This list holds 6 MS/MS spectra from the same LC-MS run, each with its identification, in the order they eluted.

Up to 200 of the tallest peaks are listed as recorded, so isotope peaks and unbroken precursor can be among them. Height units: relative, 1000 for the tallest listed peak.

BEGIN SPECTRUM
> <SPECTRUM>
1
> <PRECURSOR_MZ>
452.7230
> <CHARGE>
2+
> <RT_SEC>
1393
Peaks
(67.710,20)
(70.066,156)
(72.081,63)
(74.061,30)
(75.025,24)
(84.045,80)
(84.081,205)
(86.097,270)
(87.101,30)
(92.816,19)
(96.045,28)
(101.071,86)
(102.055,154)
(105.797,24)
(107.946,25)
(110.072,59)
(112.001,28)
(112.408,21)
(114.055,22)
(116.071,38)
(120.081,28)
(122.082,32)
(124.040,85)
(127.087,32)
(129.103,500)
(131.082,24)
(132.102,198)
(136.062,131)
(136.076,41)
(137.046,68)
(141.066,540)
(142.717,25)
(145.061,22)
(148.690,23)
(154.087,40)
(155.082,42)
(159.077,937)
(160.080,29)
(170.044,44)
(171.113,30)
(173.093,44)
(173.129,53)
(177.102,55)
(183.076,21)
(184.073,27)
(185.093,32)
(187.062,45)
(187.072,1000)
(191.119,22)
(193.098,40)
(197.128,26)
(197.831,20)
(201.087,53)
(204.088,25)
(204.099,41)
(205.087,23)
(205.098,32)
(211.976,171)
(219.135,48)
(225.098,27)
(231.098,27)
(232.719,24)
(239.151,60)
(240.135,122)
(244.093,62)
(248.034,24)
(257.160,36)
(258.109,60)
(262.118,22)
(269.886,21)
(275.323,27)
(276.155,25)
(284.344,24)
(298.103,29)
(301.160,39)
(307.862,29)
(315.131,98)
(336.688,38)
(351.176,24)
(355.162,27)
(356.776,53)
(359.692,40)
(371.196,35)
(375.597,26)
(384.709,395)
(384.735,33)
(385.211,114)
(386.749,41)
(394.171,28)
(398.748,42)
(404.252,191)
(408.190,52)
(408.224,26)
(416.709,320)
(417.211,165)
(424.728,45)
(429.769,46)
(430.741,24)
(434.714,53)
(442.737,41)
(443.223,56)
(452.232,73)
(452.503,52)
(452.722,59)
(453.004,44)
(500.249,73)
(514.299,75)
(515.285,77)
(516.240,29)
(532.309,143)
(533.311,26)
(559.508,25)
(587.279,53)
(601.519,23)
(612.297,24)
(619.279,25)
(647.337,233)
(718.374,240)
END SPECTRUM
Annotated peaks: 187.072 b2 | 159.077 a2 | 86.097 L/I immonium | 718.374 y7 | 647.337 y6 | 84.081 K-NH3 immonium | 132.102 y1 | 404.252 y4 | 102.055 E immonium | 532.309 y5 | 315.131 internal ADQ | 101.071 Q immonium | 84.045 E-H2O immonium | 515.285 y5-NH3 | 514.299 y5-H2O | 258.109 b3 | 452.722 parent 2+ | 443.223 internal ADQK | 219.135 y2 | 359.692 y7 2+ | 87.101 L/I immonium isotope | 160.080 a2 isotope | 533.311 y5 isotope | 276.155 y3 | 351.176 y7-NH3 2+
Candidate: GEADQKGSL (secure)
Formula: C36H61N11O16
Precursor error: +1.8 ppm
Explained intensity: 44%
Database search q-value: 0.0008
Protein's organism: Homo sapiens

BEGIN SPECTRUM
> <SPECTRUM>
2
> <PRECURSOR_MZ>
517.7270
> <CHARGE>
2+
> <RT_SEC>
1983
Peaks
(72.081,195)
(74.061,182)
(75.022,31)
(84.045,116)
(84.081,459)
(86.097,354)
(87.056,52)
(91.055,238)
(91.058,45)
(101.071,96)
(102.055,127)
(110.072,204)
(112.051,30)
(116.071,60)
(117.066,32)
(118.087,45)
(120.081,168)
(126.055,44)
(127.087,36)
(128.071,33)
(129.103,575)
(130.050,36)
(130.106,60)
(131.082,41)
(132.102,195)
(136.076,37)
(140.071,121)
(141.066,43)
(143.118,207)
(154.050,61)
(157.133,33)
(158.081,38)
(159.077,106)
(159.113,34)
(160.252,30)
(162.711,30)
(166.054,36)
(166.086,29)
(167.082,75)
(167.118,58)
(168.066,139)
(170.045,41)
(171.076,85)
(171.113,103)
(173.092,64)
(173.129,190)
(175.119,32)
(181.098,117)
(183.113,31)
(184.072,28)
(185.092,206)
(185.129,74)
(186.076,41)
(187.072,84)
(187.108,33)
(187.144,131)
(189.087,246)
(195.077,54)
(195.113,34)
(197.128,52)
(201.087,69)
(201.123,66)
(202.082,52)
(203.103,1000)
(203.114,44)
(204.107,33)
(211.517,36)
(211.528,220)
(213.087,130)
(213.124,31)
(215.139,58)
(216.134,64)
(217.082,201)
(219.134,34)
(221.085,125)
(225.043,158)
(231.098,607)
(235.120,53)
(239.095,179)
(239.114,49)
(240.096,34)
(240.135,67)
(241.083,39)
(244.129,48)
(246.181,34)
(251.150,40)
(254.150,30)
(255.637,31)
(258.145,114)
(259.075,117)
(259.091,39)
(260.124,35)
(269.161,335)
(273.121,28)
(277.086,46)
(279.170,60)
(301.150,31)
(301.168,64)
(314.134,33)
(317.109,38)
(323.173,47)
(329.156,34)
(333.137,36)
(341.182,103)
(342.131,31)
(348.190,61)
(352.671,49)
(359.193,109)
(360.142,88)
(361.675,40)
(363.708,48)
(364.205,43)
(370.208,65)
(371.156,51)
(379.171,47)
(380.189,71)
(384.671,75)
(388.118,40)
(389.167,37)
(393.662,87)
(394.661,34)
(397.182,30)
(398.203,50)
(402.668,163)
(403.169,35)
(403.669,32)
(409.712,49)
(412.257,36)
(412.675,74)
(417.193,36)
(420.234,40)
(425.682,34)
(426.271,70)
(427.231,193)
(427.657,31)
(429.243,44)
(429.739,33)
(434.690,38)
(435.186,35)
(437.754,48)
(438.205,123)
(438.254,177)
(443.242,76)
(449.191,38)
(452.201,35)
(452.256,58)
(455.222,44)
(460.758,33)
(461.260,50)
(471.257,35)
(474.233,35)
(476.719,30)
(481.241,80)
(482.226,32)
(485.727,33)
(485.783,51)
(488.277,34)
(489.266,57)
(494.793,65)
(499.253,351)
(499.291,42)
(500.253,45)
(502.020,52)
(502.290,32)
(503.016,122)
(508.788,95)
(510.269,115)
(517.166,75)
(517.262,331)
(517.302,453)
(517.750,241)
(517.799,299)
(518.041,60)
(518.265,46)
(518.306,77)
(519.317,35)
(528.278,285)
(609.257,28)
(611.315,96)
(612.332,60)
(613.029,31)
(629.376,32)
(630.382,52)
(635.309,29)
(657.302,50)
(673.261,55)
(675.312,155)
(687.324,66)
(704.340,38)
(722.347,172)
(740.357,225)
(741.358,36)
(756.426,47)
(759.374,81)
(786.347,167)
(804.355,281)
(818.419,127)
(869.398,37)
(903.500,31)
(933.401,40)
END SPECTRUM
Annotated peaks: 203.103 a2 | 231.098 b2 | 86.097 L/I immonium | 269.161 y2 | 528.278 y5 | 804.355 y7 | 740.357 y7-CH4SO | 110.072 H immonium | 132.102 y1 | 427.231 y4 | 74.061 a1 | 786.347 y7-H2O | 675.312 y6 | 213.087 b2-H2O | 102.055 E immonium | 84.045 E-H2O immonium | 510.269 y5-H2O | 611.315 y6-CH4SO | 360.142 b3 | 370.208 y3 | 657.302 y6-H2O | 251.150 y2-H2O | 933.401 y8 | 869.398 y8-CH4SO | 741.358 y7-CH4SO isotope | 260.124 internal TGT | 329.156 y6-H2O 2+ | 204.107 a2 isotope | 485.727 parent-CH4SO 2+ | 342.131 b3-H2O | 255.637 y5-H2O 2+ | 397.182 internal TGTH
Candidate: TEEM[Oxidation]TGTHL (secure)
Formula: C41H67N11O18S
Precursor error: +0.8 ppm
Explained intensity: 29%
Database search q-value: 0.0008
Protein's organism: Homo sapiens

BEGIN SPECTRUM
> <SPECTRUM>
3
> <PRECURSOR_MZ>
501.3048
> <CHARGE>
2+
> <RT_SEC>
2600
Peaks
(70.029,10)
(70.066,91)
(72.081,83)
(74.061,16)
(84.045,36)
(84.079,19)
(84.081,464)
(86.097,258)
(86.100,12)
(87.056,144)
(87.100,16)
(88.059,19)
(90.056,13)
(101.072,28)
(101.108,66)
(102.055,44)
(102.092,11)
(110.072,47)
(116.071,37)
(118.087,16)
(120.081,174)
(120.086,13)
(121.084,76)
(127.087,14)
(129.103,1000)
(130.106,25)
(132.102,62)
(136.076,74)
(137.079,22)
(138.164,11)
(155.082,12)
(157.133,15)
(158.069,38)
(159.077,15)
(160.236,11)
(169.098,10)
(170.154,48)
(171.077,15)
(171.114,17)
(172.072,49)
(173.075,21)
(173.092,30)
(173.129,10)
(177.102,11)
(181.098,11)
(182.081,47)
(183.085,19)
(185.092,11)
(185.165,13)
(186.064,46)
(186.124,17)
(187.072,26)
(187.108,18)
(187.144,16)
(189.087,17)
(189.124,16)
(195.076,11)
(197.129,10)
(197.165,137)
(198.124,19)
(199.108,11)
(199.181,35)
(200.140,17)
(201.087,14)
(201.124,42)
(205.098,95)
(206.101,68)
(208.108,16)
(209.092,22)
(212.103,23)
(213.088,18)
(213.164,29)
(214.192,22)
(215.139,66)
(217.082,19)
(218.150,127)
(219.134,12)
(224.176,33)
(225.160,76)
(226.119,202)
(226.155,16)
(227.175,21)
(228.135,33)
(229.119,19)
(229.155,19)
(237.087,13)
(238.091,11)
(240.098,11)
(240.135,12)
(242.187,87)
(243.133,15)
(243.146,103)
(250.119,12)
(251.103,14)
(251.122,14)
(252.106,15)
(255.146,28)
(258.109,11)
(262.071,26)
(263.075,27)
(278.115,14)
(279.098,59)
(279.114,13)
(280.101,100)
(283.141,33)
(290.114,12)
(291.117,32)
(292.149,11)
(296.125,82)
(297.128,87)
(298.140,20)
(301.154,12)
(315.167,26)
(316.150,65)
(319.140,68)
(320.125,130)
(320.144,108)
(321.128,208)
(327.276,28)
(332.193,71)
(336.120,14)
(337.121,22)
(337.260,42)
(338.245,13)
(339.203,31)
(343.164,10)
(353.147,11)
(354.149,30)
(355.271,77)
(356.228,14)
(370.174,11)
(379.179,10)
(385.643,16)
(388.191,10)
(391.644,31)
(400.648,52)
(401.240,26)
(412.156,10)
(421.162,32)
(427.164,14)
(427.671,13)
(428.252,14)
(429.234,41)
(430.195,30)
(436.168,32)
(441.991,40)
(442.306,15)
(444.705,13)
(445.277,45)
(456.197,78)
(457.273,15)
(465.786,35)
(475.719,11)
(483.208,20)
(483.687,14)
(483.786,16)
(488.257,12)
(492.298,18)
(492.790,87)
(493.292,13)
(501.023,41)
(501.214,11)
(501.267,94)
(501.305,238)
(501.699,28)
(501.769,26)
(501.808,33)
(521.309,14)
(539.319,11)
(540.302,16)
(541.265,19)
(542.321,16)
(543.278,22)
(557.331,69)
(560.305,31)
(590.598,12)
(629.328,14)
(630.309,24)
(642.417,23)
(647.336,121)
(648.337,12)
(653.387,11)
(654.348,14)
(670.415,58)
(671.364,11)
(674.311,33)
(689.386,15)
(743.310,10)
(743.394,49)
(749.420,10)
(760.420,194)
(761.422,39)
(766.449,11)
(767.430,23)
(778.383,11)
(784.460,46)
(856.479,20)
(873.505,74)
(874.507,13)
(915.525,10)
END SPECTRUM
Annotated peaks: 84.081 K-NH3 immonium | 86.097 L/I immonium | 501.305 parent 2+ | 760.420 y7 | 87.056 N immonium | 218.150 y2 | 647.336 y6 | 492.790 parent-NH3 2+ | 242.187 b2 | 355.271 b3 | 225.160 b2-NH3 | 873.505 y8 | 332.193 y3 | 557.331 b5 | 101.108 a1 | 316.150 internal ISD | 670.415 b6 | 743.394 y7-NH3 | 784.460 b7 | 445.277 y4 | 201.124 y2-NH3 | 337.260 b3-H2O | 429.234 internal LISD | 761.422 y7 isotope | 501.808 parent 2+ isotope | 224.176 b2-H2O | 560.305 y5 | 430.195 internal SDIN | 327.276 a3 | 315.167 y3-NH3 | 630.309 y6-NH3 | 642.417 a6 | 767.430 b7-NH3 | 214.192 a2 | 543.278 y5-NH3 | 856.479 y8-NH3 | 298.140 internal ISD-H2O | 88.059 N immonium isotope | 492.298 parent-H2O 2+ | 200.140 y2-H2O | 540.302 b5-NH3 | 87.100 L/I immonium isotope | 442.306 b4 | 629.328 y6-H2O | 356.228 internal INK | 428.252 y4-NH3 | 338.245 b3-NH3 | 874.507 y8 isotope | 493.292 parent-NH3 2+ isotope | 90.056 y1 | 648.337 y6 isotope | 766.449 b7-H2O | 653.387 b6-NH3 | 539.319 b5-H2O | 343.164 internal DIN
Candidate: KLISDINKA (secure)
Formula: C44H80N12O14
Precursor error: +3.3 ppm
Explained intensity: 36%
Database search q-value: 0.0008
Protein's organism: Homo sapiens

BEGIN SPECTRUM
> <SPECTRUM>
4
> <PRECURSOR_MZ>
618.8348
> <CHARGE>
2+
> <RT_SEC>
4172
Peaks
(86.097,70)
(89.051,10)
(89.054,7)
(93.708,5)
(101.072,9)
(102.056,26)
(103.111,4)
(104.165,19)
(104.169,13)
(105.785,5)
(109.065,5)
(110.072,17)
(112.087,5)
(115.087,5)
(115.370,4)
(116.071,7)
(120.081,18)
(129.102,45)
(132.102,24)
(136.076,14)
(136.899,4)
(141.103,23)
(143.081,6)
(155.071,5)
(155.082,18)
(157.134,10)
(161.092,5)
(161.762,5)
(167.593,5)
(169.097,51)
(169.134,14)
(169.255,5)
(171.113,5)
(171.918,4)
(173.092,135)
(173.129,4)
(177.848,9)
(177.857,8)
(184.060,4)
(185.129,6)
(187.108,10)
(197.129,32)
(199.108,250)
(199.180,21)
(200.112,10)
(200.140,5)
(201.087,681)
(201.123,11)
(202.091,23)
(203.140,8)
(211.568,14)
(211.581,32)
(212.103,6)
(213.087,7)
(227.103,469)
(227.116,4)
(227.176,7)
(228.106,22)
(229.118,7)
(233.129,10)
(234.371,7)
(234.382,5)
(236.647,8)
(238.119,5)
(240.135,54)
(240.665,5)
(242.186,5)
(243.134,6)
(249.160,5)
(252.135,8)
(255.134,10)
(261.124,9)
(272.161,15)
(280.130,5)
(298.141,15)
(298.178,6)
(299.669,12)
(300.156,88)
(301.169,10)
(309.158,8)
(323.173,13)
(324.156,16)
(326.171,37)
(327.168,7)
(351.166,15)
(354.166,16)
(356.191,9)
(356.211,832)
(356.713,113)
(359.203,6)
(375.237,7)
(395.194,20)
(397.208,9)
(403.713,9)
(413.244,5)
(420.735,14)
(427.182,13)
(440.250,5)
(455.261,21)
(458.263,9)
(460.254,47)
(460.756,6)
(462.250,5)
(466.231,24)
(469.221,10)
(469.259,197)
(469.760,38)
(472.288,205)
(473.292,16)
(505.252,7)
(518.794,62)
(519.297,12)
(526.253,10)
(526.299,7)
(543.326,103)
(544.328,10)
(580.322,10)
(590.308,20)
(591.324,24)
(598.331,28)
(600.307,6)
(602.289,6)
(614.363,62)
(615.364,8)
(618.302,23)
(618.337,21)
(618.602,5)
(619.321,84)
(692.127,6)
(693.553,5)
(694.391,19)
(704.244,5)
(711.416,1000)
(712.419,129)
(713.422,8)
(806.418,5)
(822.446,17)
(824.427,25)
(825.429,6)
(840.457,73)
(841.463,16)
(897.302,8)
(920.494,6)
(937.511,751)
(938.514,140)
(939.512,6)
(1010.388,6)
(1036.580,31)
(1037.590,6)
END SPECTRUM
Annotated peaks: 711.416 y7 | 356.211 y7 2+ | 937.511 y9 | 201.087 b2 | 227.103 internal PE | 199.108 internal PE-CO | 472.288 y4 | 469.259 y9 2+ | 938.514 y9 isotope | 173.092 a2 | 712.419 y7 isotope | 356.713 y7 2+ isotope | 543.326 y5 | 300.156 b3 | 840.457 y8 | 86.097 L/I immonium | 614.363 y6 | 518.794 y10 2+ | 240.135 internal PAA | 169.097 internal PA | 460.254 y9-H2O 2+ | 469.760 y9 2+ isotope | 326.171 internal EVP | 197.129 internal VP | 1036.580 y10 | 102.056 E immonium | 132.102 y1 | 466.231 internal PEPAA | 141.103 internal PA-CO | 202.091 b2 isotope | 228.106 internal PE isotope | 455.261 y4-NH3 | 395.194 internal PEPA | 694.391 y7-NH3 | 822.446 y8-H2O | 841.463 y8 isotope | 473.292 y4 isotope | 324.156 internal PEP | 272.161 a3 | 298.141 internal EPA | 420.735 y8 2+ | 169.134 internal VP-CO | 519.297 y10 2+ isotope | 201.123 internal EV-CO | 544.328 y5 isotope | 200.112 internal PE-CO isotope | 580.322 internal PAAPSR | 526.253 b5 | 397.208 b4 | 615.364 y6 isotope | 713.422 y7 2nd isotope | 526.299 y5-NH3 | 229.118 internal EV | 375.237 y3 | 327.168 internal AAPS | 939.512 y9 2nd isotope | 1037.590 y10 isotope | 460.756 y9-H2O 2+ isotope | 920.494 y9-NH3 | 143.081 internal AA | 115.087 internal AA-CO | 112.087 R-NH3 immonium | 280.130 internal EPA-H2O
Candidate: AEVPEPAAPSRL (secure)
Formula: C54H89N15O18
Precursor error: +3.3 ppm
Explained intensity: 87%
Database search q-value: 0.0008
Protein's organism: Homo sapiens

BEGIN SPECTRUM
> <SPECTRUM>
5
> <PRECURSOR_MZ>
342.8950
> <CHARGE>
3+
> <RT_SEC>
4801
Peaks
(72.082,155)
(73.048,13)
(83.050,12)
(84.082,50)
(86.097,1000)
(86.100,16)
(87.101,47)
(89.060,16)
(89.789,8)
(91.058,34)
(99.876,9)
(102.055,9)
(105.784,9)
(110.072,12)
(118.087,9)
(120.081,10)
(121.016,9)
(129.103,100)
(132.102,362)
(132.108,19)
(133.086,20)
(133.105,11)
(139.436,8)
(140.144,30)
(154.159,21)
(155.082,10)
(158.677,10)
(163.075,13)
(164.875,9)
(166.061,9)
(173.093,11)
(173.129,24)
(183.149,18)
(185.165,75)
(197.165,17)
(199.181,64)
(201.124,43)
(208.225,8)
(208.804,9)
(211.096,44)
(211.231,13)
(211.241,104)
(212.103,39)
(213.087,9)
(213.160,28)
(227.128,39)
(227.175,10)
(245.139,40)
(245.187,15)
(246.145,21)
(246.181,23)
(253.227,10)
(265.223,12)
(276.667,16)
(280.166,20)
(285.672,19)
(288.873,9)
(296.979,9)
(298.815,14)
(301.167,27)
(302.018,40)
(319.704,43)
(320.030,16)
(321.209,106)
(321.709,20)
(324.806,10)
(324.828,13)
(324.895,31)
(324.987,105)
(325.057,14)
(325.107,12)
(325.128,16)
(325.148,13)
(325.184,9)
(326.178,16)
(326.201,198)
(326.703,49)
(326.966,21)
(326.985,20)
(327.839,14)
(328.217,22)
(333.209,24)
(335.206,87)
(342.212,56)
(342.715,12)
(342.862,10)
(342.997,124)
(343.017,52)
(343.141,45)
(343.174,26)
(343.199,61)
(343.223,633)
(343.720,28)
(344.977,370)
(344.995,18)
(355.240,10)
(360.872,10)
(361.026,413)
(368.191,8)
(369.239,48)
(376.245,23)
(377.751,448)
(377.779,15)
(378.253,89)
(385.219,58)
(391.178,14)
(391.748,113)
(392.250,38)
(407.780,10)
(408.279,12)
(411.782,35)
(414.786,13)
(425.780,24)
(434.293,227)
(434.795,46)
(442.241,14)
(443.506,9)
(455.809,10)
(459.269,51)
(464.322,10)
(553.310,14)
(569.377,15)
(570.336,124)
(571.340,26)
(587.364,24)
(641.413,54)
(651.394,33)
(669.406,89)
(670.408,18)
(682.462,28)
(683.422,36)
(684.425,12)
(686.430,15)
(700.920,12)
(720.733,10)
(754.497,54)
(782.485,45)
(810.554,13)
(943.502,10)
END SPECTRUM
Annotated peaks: 86.097 L/I immonium | 132.102 y1 | 326.201 b6-H2O 2+ | 72.082 V immonium | 570.336 b5 | 391.748 b7 2+ | 669.406 b6 | 335.206 b6 2+ | 385.219 b3 | 754.497 a7 | 641.413 a6 | 84.082 K-NH3 immonium | 326.703 b6-H2O 2+ isotope | 87.101 L/I immonium isotope | 782.485 b7 | 392.250 b7 2+ isotope | 651.394 b6-H2O | 571.340 b5 isotope | 285.672 b5 2+ | 670.408 b6 isotope | 276.667 b5-H2O 2+ | 245.187 y2 | 442.241 b4 | 553.310 b5-NH3 | 133.105 y1 isotope | 227.175 y2-H2O | 368.191 b3-NH3
Candidate: RLDGKVIIL (secure)
Formula: C47H87N13O12
Precursor error: +3.4 ppm
Explained intensity: 36%
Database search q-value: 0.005
Protein's organism: Homo sapiens

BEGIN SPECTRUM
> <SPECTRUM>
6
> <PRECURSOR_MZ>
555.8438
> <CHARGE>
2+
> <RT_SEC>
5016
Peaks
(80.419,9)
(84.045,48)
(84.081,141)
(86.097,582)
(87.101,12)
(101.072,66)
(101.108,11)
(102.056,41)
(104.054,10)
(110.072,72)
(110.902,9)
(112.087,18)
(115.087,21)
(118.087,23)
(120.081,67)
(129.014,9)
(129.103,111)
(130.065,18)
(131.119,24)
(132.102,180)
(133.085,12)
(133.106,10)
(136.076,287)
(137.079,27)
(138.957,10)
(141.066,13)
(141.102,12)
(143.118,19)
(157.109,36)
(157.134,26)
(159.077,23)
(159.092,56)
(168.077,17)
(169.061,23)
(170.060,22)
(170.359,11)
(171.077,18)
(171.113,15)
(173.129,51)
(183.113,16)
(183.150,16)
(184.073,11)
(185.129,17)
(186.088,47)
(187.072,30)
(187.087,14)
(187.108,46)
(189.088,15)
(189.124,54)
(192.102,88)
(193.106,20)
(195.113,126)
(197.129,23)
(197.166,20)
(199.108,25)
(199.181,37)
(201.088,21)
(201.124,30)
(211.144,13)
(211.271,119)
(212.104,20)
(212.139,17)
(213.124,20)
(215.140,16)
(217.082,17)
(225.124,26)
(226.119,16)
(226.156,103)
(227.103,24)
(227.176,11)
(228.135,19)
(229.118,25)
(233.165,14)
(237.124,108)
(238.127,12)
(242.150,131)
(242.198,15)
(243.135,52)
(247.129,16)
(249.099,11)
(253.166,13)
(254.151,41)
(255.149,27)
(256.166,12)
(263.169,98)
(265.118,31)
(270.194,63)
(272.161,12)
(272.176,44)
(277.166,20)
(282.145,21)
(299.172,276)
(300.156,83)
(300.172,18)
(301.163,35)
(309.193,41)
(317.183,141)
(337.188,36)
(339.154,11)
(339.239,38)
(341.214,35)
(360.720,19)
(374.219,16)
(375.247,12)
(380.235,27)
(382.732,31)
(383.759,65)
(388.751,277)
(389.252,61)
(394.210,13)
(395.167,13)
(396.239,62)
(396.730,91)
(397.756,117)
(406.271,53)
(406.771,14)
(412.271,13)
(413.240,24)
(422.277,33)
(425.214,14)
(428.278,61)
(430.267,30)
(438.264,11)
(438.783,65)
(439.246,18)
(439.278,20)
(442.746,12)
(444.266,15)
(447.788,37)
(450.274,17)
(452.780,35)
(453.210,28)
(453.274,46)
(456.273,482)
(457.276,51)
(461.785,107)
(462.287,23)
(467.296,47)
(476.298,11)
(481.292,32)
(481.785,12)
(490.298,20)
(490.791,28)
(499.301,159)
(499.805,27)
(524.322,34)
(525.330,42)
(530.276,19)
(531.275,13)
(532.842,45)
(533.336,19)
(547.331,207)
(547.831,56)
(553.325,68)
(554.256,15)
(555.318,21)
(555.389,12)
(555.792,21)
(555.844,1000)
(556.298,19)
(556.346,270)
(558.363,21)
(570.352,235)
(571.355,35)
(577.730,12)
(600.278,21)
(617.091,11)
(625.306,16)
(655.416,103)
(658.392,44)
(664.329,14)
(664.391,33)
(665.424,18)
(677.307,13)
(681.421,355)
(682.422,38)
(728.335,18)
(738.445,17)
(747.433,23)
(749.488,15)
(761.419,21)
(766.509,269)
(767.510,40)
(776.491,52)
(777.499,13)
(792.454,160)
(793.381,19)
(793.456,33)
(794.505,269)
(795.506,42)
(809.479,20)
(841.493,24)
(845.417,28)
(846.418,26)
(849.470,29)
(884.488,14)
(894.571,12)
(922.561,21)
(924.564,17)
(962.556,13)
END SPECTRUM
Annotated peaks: 555.844 parent 2+ | 86.097 L/I immonium | 456.273 b3 | 681.421 b5 | 388.751 b6-H2O 2+ | 299.172 y3-H2O | 556.346 parent 2+ isotope | 766.509 a6 | 794.505 b6 | 547.331 parent-NH3 2+ | 132.102 y1 | 84.081 K-NH3 immonium | 317.183 y3 | 242.150 internal IQ | 397.756 b6 2+ | 461.785 b7 2+ | 226.156 internal PK | 655.416 y6 | 300.156 y3-NH3 | 553.325 b4 | 101.072 Q immonium | 270.194 b2 | 389.252 b6-H2O 2+ isotope | 428.278 a3 | 547.831 parent-NH3 2+ isotope | 159.092 W immonium | 189.124 y2 | 776.491 b6-H2O | 457.276 b3 isotope | 84.045 Q-NH3 immonium | 186.088 internal QG | 467.296 internal PKIQ | 453.274 b7-NH3 2+ | 272.176 internal LW-CO | 795.506 b6 isotope | 525.330 a4 | 767.510 a6 isotope | 339.239 internal PKI | 682.422 b5 isotope | 341.214 b5 2+ | 452.780 b7-H2O 2+ | 524.322 internal PKIQG | 664.391 b5-NH3 | 481.292 b8-H2O 2+ | 430.267 y4 | 413.240 y4-NH3 | 841.493 y7 | 462.287 b7 2+ isotope | 922.561 b7 | 558.363 y5 | 490.298 b8 2+ | 277.166 b4 2+ | 112.087 R-NH3 immonium | 300.172 internal LW | 439.246 b3-NH3 | 171.113 y2-H2O | 242.198 a2 | 777.499 b6-H2O isotope | 962.556 b8-NH3 | 253.166 b2-NH3 | 894.571 a7 | 481.785 b8-NH3 2+ | 87.101 L/I immonium isotope | 101.108 K immonium | 438.264 b3-H2O | 133.106 y1 isotope
Candidate: RLWPKIQGL (secure)
Formula: C53H87N15O11
Precursor error: +1.9 ppm
Explained intensity: 60%
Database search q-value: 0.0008
Protein's organism: Homo sapiens

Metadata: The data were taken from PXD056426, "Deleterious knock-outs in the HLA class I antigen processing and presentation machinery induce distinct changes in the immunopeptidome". The sample was prepared from Homo sapiens. Sample conditions: strain: HAP1; material: cultured cells; extract: HLA class I immunopeptides (W6/32 immunoprecipitation). Enzyme field: none; sample not digested. Spectra were recorded on Q Exactive HF using HCD fragmentation.